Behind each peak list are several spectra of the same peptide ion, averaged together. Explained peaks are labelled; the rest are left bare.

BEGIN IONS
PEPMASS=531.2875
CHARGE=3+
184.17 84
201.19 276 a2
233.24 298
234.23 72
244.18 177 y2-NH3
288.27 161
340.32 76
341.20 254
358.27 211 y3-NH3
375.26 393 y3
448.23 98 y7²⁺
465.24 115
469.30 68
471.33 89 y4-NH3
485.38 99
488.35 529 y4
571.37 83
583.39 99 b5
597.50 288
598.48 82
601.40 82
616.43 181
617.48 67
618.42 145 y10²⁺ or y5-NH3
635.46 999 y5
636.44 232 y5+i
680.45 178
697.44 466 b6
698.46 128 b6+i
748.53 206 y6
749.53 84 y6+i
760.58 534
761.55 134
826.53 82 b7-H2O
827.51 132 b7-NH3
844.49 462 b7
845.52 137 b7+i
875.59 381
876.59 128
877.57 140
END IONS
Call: DLKPENFLFLNNK (prob. 99%)
Modifications: none; Monoisotopic mass: 1590.8406 Da; Intensity explained: 59%; Bonds covered: 6 of 12; Order not shown by the fragments: D1-E5, N11-K13

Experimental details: Biological source: Zea mays. The spectra were recorded with HCD fragmentation. Fragments were measured at unit resolution, so match them within 0.5 m/z.